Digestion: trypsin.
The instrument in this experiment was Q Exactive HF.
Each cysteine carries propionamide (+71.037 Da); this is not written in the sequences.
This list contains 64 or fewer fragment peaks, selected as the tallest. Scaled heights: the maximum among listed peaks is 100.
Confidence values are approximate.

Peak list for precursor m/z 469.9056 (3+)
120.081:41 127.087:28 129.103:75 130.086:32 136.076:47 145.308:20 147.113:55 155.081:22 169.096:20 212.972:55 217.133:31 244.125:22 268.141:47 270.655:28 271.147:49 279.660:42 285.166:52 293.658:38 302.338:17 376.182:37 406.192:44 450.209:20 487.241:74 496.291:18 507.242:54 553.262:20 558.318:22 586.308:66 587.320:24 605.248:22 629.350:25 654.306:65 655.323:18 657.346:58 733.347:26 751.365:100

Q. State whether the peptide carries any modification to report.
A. Reportable modification: yes; oxidation on W3.

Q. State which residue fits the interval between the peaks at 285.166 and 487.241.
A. Observed difference: 202.075. Matching residue: tryptophan (W) with oxidation. Residue mass: 202.074.

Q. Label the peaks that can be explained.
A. 120.081: imm F; 129.103: y1-H2O; 130.086: y1-NH3; 147.113: y1; 169.096: int(AP); 244.125: b3²⁺; 268.141: b2-NH3; 285.166: b2; 293.658: b4²⁺; 376.182: y7²⁺; 406.192: y4; 487.241: b3; 507.242: y5; 553.262: y10-H2O²⁺; 586.308: b4; 629.350: a5; 654.306: y6; 657.346: b5; 733.347: y7-H2O; 751.365: y7

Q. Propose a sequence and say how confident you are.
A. QRW(ox)VAPFTSGDK [90%]

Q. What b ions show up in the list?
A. b2, b3, b4 and b5.

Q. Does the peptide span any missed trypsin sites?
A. The sequence shows 1: after R2.